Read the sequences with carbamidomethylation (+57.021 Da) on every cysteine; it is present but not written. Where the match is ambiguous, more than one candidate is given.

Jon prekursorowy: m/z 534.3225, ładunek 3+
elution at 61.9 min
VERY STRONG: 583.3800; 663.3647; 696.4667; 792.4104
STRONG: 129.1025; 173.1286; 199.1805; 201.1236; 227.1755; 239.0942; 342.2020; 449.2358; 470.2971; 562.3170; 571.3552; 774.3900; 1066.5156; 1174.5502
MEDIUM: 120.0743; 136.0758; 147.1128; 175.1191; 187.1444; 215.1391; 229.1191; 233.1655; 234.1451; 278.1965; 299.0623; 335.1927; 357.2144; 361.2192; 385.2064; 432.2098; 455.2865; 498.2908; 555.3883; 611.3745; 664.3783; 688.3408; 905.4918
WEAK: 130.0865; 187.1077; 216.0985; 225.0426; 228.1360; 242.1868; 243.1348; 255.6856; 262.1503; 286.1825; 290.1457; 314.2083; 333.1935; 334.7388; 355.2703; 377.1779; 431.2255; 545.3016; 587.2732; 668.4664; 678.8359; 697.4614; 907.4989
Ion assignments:
129.1025	y1-H2O
130.0865	y1-NH3
147.1128	y1
187.1444	int(TL-CO)
199.1805	int(II-CO)
201.1236	int(DI-CO)
215.1391	int(TL)
216.0985	int(NT)
227.1755	int(II)
228.1360	int(LN)
229.1191	int(DI)
234.1451	y2
242.1868	b2
243.1348	int(LE)
335.1927	y3
342.2020	int(DII)
357.2144	b3
431.2255	y4-H2O
432.2098	y4-NH3
449.2358	y4
455.2865	int(DIIL)
470.2971	b4
555.3883	a5
562.3170	y5
583.3800	b5
663.3647	y6
668.4664	a6
696.4667	b6
792.4104	y7
905.4918	y8
Peptide call: LKDIILLETLNTSK, 99%
Formula: C72H129N17O23
Backbone bonds with an ion: 12 of 13
Observed mass: 1599.946 Da
Order not shown by the fragments: L1-K2

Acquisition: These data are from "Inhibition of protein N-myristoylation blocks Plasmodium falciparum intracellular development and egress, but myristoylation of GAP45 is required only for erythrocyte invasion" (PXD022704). Sample from Plasmodium falciparum 3D7. Experimental condition: strain: 3D7; material: schizont-stage parasites (saponin-lysed infected erythrocytes); treatment: vehicle (DMSO); time: 11 hours labelling, 34 to 45 hours post-invasion; medium: RPMI 1640 with Albumax II; extract: YnMyr-labelled proteins, neutravidin enriched. Proteolytic enzyme: trypsin. Acquired on Q Exactive.